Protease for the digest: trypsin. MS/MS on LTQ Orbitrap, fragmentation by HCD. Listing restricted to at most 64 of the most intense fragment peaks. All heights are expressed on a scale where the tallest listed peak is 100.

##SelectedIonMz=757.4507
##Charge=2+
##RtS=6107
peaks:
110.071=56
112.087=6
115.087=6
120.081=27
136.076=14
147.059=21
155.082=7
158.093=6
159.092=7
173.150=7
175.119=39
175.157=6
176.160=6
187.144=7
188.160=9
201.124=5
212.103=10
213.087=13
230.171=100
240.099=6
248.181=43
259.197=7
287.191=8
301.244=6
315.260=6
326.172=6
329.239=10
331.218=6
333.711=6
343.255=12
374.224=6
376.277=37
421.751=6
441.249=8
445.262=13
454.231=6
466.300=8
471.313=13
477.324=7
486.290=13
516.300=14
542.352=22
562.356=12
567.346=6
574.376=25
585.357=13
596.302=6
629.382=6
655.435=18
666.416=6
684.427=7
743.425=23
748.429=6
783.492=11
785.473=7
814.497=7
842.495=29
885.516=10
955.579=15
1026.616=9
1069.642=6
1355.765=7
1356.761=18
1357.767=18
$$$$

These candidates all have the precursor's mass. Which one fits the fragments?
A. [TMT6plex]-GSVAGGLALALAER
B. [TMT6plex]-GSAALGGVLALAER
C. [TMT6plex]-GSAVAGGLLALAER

Candidate B. Matching the b and y ions to the spectrum gives 6 for A, 12 for B and 10 for C.

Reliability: 99%
Labelled peaks: {"R-NH3 immonium": 112.087, "y1-NH3": 158.093, "y1": 175.119, "whole tag": 230.171, "a1": 259.197, "b1": 287.191, "b2": 374.224, "b3": 445.262, "b4": 516.300, "b5": 629.382, "b7": 743.425, "a8": 814.497, "b8": 842.495, "y9": 885.516, "b9": 955.579, "b10": 1026.616, "y11": 1069.642}